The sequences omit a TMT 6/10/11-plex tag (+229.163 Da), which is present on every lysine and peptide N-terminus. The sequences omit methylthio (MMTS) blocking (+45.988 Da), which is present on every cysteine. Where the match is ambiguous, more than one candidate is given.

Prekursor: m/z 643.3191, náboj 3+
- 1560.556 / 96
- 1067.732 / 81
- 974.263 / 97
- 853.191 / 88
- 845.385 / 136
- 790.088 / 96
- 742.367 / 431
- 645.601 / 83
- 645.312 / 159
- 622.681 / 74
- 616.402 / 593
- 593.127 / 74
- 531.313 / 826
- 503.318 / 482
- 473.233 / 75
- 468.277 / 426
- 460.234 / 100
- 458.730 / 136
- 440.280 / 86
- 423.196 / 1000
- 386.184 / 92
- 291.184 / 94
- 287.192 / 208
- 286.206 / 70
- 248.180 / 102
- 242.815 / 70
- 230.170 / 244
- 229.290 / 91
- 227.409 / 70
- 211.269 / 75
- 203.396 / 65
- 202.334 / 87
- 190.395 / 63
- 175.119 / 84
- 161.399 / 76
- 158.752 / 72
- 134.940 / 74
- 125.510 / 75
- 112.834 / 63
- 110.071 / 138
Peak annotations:
* 175.119 = y1+
* 460.234 = y4+
* 645.312 = y6+
* 742.367 = y7+
* 468.277 = b2+
* 291.184 = b3++
* 845.385 = b5+
* 423.196 = b5++
* 386.184 = y3-NH3+
* 440.280 = a2+
* 110.071 = H immonium
* 230.170 = whole tag
Peptide: THLCDVEIPGQGPMR (firm, 99%)
Modified residues: only the fixed ones | Chemical formula: C78[13C]4H135N22[15N]O24S3 | Calculated monoisotopic mass: 1926.9317 Da | Intensity explained: 42% | Protein: Deaminated glutathione amidase (NIT1, G1SHF3) | Organism: Oryctolagus cuniculus | Residues whose order the peaks leave open: T1-H2, C4-D5, V6-I8, G10-Q11, G12-M14

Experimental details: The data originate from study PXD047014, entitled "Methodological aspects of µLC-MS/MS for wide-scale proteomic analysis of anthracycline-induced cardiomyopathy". Origin (species): Oryctolagus cuniculus. Recorded for this sample: strain: New Zealand White; material: left ventricular myocardium; tmt channels: daunorubicin-treated and saline control, 3 animals each. Digested with trypsin. Setup: Q Exactive, HCD.